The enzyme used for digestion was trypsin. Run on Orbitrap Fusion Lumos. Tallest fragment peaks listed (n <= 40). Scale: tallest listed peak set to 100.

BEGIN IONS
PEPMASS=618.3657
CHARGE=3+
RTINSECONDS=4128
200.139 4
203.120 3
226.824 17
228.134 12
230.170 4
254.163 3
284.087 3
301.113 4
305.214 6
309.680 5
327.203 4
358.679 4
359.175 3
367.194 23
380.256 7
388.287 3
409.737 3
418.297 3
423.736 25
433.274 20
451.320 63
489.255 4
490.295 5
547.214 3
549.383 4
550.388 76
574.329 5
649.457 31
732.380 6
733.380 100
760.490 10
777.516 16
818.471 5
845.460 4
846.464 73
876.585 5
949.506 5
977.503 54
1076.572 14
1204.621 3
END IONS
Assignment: (+304.21)-QGQDLMVQVVK(+304.21)
Confidence: 0.99
Error: +0.8 ppm; Intensity explained: 80%; Bonds covered: 9 of 10; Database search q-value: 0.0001
Peak identities: 451.320: y(1) +K(+304.21); 550.388: y(2) +V; 649.457: y(3) +V; 777.516: y(4) +Q; 876.585: y(5) +V; 433.274: b(1) +(+304.21)-Q; 490.295: b(2) +G; 733.380: b(4) +QD; 846.464: b(5) +L; 977.503: b(6) +M; 1076.572: b(7) +V; 1204.621: b(8) +Q; 760.490: y(4)-17; 818.471: a(5); 949.506: a(6); 200.139: int(VQ-28); 228.134: int(VQ); 301.113: int(GQD); 327.203: int(VQV); 359.175: int(MVQ); 305.214: whole tag